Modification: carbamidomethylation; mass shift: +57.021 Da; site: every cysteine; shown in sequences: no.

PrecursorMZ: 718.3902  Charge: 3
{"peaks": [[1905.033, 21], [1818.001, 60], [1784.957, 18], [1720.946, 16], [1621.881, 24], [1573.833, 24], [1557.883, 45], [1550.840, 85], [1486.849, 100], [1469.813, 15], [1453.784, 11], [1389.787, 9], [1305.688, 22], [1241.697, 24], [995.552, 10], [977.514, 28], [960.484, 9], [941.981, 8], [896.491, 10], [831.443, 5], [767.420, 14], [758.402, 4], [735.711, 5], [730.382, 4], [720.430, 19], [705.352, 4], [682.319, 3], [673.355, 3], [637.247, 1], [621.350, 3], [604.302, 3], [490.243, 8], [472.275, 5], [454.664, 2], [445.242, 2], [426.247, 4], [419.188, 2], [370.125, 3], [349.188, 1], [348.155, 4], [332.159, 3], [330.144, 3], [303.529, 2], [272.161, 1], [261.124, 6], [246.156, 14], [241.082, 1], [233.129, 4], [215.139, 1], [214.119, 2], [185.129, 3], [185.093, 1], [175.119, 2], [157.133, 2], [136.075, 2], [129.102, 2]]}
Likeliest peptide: ALSPYAPPLM(ox)RPLLANADAR [90%]
Modifications: oxidation on M10
Molecular formula: C96H157N27O27S
Mass error: +1.1 ppm
Bonds covered: 9 of 19
Protein match: Peptidase M20 dimerisation domain-containing protein (CHLRE_12g508500v5, A8IKB4)
Organism: Chlamydomonas reinhardtii
Residues whose order the peaks leave open: A1-L2, P8-L13, L14-D18
Fragment matches:
imm. Y 136.075
a2 157.133
y1 175.119
b2 185.129
y2 246.156
b3 272.161
int(SPY-H2O) 330.144
int(PYA) 332.159
int(SPY) 348.155
y7 730.382
y14-NH3²⁺ 767.420
y13-CH4SO 1389.787
y13 1453.784
y14-CH4SO 1486.849
y14 1550.840
y15-CH4SO 1557.883
y15 1621.881
y16-CH4SO 1720.946
y16 1784.957
y17-CH4SO 1818.001
y18-CH4SO 1905.033

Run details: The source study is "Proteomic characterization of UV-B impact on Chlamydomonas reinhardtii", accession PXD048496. Biological source: Chlamydomonas reinhardtii. Recorded for this sample: material: cells, membrane-enriched pellet; treatment: control (UV-B blocked); time: 16 h; medium: High Salt Medium. Proteolytic enzyme: trypsin. The peptides were measured on Q Exactive HF.